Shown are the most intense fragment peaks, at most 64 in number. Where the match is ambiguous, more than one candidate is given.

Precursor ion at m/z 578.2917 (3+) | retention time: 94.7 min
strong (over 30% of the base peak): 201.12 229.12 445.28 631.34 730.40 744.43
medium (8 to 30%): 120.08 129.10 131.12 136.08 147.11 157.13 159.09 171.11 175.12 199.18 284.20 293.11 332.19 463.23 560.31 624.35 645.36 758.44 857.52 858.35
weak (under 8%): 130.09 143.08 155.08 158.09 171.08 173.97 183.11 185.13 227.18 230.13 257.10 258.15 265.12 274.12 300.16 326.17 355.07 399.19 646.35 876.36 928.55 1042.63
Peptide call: DLTSSDADALIADLGQK
How sure: 99%
PTMs: none
Molecular formula: C72H121N19O30
Calculated mass: 1731.8527 Da
Precursor error: +0.3 ppm
Species: Paracoccus denitrificans
Precursor neutral mass: 1731.853 Da
Residues the ladder does not order: D1-L2, T3-D8, G15-Q16
Ion assignments: 201.12 -> a2 | 631.34 -> y6 | 744.43 -> y7 | 445.28 -> y4 | 229.12 -> b2 | 560.31 -> y5 | 332.19 -> y3 | 129.10 -> y1-H2O | 857.52 -> y8 | 199.18 -> int LI-CO | 157.13 -> int AL-CO | 147.11 -> y1 | 858.35 -> b9-H2O | 171.11 -> int LG | 928.55 -> y9 | 185.13 -> int AL | 876.36 -> b9 | 130.09 -> y1-NH3 | 258.15 -> y2-NH3 | 399.19 -> b4-H2O | 227.18 -> int LI | 300.16 -> int DAL

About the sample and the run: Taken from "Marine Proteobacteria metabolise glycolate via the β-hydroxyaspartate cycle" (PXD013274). Sampled organism(s): Paracoccus denitrificans PD1222. Conditions of this sample: strain: PD1222; material: cells; time: mid-exponential phase; extract: SDS lysate, tryptic peptides (SP3). Protease used: trypsin. Mass spectrometer: Q Exactive.